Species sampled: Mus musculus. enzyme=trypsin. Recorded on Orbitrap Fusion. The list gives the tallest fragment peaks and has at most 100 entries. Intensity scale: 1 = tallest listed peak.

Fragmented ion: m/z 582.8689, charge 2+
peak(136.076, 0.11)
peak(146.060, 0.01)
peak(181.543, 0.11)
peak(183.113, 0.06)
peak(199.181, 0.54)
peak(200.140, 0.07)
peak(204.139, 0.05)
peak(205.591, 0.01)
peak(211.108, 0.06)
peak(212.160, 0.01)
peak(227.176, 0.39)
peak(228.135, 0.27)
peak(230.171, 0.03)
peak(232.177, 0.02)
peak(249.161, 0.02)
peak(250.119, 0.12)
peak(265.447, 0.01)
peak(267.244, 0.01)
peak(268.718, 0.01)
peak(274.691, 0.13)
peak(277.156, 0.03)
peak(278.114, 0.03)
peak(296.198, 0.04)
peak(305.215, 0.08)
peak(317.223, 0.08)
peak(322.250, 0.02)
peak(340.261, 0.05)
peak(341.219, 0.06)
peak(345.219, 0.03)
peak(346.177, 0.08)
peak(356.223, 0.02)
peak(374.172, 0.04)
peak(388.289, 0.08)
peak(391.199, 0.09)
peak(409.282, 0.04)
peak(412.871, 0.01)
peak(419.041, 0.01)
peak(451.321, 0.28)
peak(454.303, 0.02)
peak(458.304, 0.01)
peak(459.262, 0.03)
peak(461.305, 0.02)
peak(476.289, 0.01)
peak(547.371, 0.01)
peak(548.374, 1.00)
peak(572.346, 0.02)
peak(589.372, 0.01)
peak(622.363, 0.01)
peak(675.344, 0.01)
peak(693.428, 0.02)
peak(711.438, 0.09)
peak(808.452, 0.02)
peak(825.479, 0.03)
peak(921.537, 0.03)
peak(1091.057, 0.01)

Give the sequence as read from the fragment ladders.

The neutral mass of the precursor (m/z 582.8689, 2+) is 1163.723 Da.

Reading from the C-terminal end, the y series starts at water plus a proton (19.018):
y1 451.321: +432.303 = K(+304.21)
y2 548.374: +97.053 = P
y3 711.438: +163.064 = Y
y4 825.479: +114.041 = N
Subtract the last y ion from the whole peptide (MH+): 339.25 = an unread stretch

b ladder (N-terminus first), start = proton (1.007):
b2 227.176: +226.169 = a gap consistent with L/I + L/I
b3 340.261: +113.085 = L/I
b4 454.303: +114.042 = N
What remains between the final b ion and the whole peptide (MH+, less water)? 692.42 = an unread stretch

Sequence with mass gaps: <226.169>LNYPK[TMTpro]. L is written for L/I.

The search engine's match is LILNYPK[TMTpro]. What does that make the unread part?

LI accounts for the 226.169 gap (calc. 226.168).
Total: 1163.724 Da calculated, 1163.723 Da from the precursor.

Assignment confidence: confident
Identified fragments: 548.37: y2, 199.18: a2, 227.18: b2, 451.32: y1, 228.14: LN internal, 250.12: NY-CO internal, 136.08: Y immonium, 391.20: LNY internal, 711.44: y3, 305.22: tag ion, 200.14: LN-CO internal, 341.22: ILN internal, 340.26: b3, 825.48: y4, 278.11: NY internal, 921.54: y5-NH3, 454.30: b4, 808.45: y4-NH3, 322.25: b3-H2O, 693.43: y3-H2O